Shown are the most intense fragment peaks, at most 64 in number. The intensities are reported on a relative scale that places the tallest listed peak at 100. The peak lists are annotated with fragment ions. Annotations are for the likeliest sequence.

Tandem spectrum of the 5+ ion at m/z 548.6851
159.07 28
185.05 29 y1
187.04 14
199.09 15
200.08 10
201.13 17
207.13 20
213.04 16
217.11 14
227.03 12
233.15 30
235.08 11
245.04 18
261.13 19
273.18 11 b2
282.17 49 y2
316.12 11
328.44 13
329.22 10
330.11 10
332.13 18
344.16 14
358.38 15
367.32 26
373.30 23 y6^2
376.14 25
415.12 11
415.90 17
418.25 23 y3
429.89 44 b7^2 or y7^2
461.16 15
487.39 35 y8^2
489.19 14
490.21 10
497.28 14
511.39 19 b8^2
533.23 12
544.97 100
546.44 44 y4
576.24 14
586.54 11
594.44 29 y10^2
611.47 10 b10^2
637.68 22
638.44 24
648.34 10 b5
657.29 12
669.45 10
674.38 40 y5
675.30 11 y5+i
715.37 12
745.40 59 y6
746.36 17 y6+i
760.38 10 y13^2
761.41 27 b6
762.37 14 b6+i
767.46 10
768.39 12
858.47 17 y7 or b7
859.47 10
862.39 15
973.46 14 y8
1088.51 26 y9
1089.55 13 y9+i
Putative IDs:
#1 K[Label:13C(6)15N(2)]K[Label:13C(6)15N(2)]PDYLPYAEDESVDDLAQQK[Label:13C(6)15N(2)]PR[Label:13C(6)15N(4)] (confidence 0.99)
Theoretical neutral mass: 2738.3853 Da | Precursor error: +1.4 ppm | Share of listed intensity explained: 45% | Bond coverage: 14 of 22 | Precursor neutral mass: 2738.389 Da | Residues the ladder does not order: P3-Y5, P7-Y8, A9-E10, D11-S13, D16-L17

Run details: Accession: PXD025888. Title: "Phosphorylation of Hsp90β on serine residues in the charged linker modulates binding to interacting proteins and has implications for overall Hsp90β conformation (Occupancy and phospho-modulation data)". Source species: Homo sapiens. Run on Orbitrap Fusion. MS2 resolution: low (0.5 m/z tolerance).